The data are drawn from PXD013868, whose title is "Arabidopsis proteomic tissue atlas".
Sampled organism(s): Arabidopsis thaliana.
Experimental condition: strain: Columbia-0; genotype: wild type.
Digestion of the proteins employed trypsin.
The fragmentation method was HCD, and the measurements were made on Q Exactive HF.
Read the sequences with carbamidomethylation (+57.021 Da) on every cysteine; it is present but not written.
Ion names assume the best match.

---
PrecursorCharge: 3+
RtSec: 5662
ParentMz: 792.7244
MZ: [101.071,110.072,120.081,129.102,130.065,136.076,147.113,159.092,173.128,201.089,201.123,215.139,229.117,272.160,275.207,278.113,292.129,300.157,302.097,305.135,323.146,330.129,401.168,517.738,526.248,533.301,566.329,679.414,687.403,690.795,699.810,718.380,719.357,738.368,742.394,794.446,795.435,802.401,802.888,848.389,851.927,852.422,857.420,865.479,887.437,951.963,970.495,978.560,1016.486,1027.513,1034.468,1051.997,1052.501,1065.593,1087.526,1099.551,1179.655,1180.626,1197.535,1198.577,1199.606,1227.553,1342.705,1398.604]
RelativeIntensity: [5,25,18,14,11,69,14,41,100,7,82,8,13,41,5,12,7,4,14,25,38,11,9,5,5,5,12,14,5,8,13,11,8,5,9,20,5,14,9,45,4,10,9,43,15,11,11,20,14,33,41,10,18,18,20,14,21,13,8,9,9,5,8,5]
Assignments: 147.113 is y1, 275.207 is y2, 566.329 is y4, 679.414 is y5, 794.446 is y6, 865.479 is y7, 978.560 is y8, 1065.593 is y9, 533.301 is y9 2+, 1342.705 is y11, 1027.513 is y17 2+, 323.146 is b3, 848.389 is b8, 1034.468 is b9, 517.738 is b9 2+, 1197.535 is b10, 1398.604 is b12, 699.810 is b12 2+, 129.102 is y1-H2O, 1087.526 is y18-NH3 2+, 305.135 is b3-H2O, 690.795 is b12-H2O 2+, 173.128 is SL-CO internal, 201.123 is SL internal, 229.117 is DL internal, 272.160 is SLA internal, 278.113 is YN internal, 292.129 is YQ internal, 300.157 is ELG internal, 526.248 is PELGE internal, 101.071 is Imm-Q, 110.072 is Imm-H, 136.076 is Imm-Y, 159.092 is Imm-W
Candidate: NAHPELGEWYNSLADLYQKK (firm)
Mods: none
Monoisotopic mass: 2375.1546 Da
Share of listed intensity explained: 72%
Bonds covered: 12 of 19
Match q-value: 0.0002
Order not shown by the fragments: N1-H3, P4-E8, Y17-Q18